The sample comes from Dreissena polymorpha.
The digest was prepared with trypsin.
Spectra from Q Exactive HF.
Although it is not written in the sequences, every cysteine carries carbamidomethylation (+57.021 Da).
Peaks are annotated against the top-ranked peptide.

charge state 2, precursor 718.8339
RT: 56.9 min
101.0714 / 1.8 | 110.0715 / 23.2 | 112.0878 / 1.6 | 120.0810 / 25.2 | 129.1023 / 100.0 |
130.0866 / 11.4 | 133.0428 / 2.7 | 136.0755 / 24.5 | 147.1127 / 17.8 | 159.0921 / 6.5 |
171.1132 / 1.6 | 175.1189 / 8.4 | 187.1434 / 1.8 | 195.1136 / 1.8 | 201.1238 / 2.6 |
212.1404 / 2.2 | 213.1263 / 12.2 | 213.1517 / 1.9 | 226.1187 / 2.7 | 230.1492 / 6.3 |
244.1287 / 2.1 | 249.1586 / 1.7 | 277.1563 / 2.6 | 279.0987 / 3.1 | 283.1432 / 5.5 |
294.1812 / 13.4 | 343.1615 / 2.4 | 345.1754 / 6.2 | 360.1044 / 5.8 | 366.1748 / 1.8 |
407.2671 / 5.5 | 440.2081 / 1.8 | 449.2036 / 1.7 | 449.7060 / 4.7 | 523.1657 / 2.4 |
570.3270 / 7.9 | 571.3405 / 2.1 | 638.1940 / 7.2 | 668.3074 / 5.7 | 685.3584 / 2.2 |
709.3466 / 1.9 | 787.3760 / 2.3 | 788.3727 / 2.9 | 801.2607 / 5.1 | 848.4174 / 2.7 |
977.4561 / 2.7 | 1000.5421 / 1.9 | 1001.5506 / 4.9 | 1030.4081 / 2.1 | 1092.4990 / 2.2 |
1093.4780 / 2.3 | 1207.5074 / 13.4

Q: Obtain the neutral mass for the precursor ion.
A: Neutral mass: 1435.653 Da; formula: (m/z − 1.00728) × 2.

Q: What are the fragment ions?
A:
y1 +K	147.1127
y2 +F	294.1812
y3 +L	407.2671
y4 +Y	570.3270
y5 +D	685.3584
y6 +Y	848.4174
y7 +E	977.4561
y8 +D	1092.4990
y9 +D	1207.5074
y10(2+) +K	668.3074
b2 +TK	230.1492
b3 +D	345.1754
b8	1030.4081
y1-H2O	129.1023
y1-NH3	130.0866
y2-NH3	277.1563
b2-H2O	212.1404
b2-NH3	213.1263
internal KD	244.1287
internal YD	279.0987
internal DDE	360.1044
internal DDEY	523.1657
F immonium	120.0810
Y immonium	136.0755

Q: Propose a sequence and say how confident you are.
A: TKDDEYDYLFK (0.99)